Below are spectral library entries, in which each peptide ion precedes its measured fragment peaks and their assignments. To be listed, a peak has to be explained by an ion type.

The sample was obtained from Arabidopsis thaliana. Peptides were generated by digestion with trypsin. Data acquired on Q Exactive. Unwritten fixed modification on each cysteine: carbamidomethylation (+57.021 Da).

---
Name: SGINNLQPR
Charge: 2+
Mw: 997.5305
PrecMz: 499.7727
productMz: [70.066,84.045,86.097,145.061,175.119,240.134,258.145,272.171,400.231,513.314,627.361,741.397]
height: [21,5,100,4,14,3,4,24,16,14,15,27]
ion: ["imm(P)","imm(Q-NH3)","imm(L/I)","b2","y1","b3-H2O","b3","y2","y3","y4","y5","y6"]
Certainty: near certain